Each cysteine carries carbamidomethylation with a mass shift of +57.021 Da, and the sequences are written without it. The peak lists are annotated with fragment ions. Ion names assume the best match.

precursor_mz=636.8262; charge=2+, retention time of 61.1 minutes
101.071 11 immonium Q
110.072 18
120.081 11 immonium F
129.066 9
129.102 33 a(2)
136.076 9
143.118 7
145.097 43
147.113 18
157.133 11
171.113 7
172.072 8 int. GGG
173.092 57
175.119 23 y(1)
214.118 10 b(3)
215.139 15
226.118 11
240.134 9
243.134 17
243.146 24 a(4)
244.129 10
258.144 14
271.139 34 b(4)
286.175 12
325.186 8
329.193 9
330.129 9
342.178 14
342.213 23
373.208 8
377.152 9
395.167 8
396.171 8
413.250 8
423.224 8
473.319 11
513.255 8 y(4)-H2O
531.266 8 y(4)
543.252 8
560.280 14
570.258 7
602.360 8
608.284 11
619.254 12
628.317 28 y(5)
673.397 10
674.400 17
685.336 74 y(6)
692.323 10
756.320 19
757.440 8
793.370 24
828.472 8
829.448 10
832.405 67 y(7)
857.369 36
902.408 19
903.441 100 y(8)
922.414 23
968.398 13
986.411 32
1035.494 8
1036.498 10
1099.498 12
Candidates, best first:
1. VGGGVAFGPQNNR	0.99
Mods: none
Calculated monoisotopic mass: 1271.6371 Da
Cleavages seen: 8 of 12
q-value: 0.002
Peptide ends: one end was not made by the enzyme
Order not shown by the fragments: V1-G3, Q10-N12

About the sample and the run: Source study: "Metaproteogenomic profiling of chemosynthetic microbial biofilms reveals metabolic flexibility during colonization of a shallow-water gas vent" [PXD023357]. Experimental condition: organism: microbial mat metagenome (Epsilon- and Gammaproteobacteria); material: filamentous microbial biofilm; setting: shallow-water marine gas vent, about 3 m depth; extract: total protein, Laemmli buffer and urea, in-gel trypsin digest; method: label-free nanoLC-MS/MS, C18, Q Exactive HF, data-dependent acquisition. Protein digestion was performed with trypsin.